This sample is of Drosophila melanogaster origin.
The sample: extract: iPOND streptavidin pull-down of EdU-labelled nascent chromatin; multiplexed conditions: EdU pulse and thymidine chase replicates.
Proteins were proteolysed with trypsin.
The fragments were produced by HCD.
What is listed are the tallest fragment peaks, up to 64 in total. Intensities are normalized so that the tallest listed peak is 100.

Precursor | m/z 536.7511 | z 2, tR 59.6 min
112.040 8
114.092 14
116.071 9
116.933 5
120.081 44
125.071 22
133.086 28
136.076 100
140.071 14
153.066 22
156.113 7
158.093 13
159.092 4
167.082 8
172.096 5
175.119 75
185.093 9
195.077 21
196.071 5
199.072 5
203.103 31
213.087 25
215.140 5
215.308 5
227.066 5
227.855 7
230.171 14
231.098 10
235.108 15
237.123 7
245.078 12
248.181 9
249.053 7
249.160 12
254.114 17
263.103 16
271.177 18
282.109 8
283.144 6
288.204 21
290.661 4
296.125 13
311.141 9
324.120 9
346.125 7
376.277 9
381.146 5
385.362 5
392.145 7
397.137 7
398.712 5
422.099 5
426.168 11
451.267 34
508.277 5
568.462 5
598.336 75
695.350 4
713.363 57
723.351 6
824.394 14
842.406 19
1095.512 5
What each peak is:
175.12  y1 +R
288.20  y2 +L
451.27  y3 +Y
598.34  y4 +F
713.36  y5 +D
842.41  y6 +E
231.10  b2 +[Acetyl]-ST
158.09  y1-NH3
271.18  y2-NH3
695.35  y5-H2O
824.39  y6-H2O
213.09  b2-H2O
203.10  a2
227.07  internal ED-H2O
235.11  internal DF-CO
245.08  internal ED
263.10  internal DF
283.14  internal FY-CO
311.14  internal FY
346.13  internal TED
392.15  internal EDF
426.17  internal DFY
120.08  imm. F
136.08  imm. Y
Assignment: [Acetyl]-STEDFYLR
Match probability: 0.99
Precursor error: +0.3 ppm; Intensity explained: 64%; Bond coverage: 6 of 7; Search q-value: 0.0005; Protein match: Protein mago nashi (mago, P49028); Protein positions: 2-9; Neutral mass: 1071.488 Da